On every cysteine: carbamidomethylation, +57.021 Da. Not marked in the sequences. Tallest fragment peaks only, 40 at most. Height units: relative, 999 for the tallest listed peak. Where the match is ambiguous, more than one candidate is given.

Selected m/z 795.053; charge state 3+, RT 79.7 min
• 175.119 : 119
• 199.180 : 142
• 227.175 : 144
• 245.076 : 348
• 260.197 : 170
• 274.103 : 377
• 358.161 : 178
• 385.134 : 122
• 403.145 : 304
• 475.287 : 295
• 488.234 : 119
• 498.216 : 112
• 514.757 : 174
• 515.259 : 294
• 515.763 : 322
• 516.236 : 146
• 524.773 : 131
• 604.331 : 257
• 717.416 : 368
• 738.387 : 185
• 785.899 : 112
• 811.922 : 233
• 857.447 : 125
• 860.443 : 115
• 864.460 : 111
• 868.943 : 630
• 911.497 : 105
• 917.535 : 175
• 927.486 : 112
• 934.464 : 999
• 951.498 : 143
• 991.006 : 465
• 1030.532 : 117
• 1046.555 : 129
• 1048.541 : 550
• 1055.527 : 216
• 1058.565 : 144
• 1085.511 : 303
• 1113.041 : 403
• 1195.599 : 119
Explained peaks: 934.464 [y16++] | 868.943 [y15++] | 991.006 [y17++] | 1113.041 [y19++] | 274.103 [b3] | 717.416 [y6] | 245.076 [int. DE] | 403.145 [b4] | 475.287 [y4] | 604.331 [y5] | 811.922 [y14++] | 1055.527 [y18++] | 738.387 [y13++] | 358.161 [int. DEL] | 917.535 [y8] | 260.197 [y2] | 227.175 [int. LL] | 199.180 [int. LL-CO] | 385.134 [b4-H2O] | 498.216 [b5-H2O]
Leading candidate: SADELMNFSRGEESLLESQIK
Reliability: confident
Modifications: none
Chemical formula: C100H163N27O38S
Monoisotopic mass: 2382.1373 Da
Share of listed intensity explained: 64%
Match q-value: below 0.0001
Protein: T-complex protein 1 subunit theta (100116313, A0A7M7J578)
Protein positions: 266-286
Observed mass: 2382.137 Da
Stretches of unproven order: S1-A2, S9-E13, S14-L15, S18-Q19, I20-K21

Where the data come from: Sample source (organism): Nasonia vitripennis. Protein digestion was performed with trypsin. The instrument in this experiment was Q Exactive HF.